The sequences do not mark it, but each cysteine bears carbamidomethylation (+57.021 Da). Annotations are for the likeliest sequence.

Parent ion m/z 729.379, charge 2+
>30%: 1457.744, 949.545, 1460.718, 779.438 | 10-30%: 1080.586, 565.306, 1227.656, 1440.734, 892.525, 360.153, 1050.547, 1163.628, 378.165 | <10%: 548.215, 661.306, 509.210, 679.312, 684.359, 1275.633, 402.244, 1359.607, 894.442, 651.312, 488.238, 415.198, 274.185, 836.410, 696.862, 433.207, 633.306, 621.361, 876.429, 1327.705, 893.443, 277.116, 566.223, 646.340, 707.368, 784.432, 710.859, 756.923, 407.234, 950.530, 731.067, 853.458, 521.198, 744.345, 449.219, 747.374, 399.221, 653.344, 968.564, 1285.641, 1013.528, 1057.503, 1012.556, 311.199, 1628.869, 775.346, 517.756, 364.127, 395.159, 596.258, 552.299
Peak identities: 274.185 is y2; 402.244 is y3; 565.306 is y4; 779.438 is y5; 892.525 is y6; 949.545 is y7; 1080.586 is y8; 1227.656 is y9; 378.165 is b3; 509.210 is b4; 566.223 is b5; 679.312 is b6; 893.443 is b7; 360.153 is b3-H2O; 548.215 is b5-H2O; 661.306 is b6-H2O; 876.429 is b7-NH3; 633.306 is b10-H2O²⁺; 651.312 is a6; 1457.744 is parent; 449.219 is internal FMGL
Matches:
1) ETFMGLK[hydroxyisobutyryl]YQVR - 90%
Modified residues: hydroxyisobutyrylation on K7 | Share of listed intensity explained: 67% | Protein: Caspase-3 (Casp3, P70677) | Neutral mass: 1456.743 Da | Order taken from the database: E1-T2, V10-R11

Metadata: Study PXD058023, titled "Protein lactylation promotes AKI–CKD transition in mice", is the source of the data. The sample derives from Mus musculus. Experimental condition: material: kidney. Protein cleavage by trypsin. Spectra from timsTOF Pro. Fragment peaks have been charge-reduced to 1+ wherever their charge could be determined.